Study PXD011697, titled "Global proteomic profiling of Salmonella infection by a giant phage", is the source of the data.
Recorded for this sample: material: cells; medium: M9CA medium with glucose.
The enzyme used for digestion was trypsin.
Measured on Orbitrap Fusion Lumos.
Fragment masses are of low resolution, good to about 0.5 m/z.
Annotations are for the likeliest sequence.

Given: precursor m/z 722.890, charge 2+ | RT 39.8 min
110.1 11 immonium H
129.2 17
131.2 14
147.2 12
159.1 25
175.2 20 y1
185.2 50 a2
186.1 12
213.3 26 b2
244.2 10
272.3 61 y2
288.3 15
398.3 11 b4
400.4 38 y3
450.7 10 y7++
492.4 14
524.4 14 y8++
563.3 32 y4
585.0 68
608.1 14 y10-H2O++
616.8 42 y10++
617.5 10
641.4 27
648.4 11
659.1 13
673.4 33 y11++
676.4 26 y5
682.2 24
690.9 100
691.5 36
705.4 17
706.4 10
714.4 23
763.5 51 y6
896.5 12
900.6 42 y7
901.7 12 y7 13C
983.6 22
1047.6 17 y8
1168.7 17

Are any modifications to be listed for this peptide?
Yes. Modification list: oxidation on M5.

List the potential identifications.
VLGQM(ox)HSLYKPR 0.99

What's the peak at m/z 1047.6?
The identity of the m/z 1047.6 peak is y8: the last 8 residues (MHSLYKPR), charge 1+.

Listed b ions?
b2 and b4.

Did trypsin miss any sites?
Count: 0.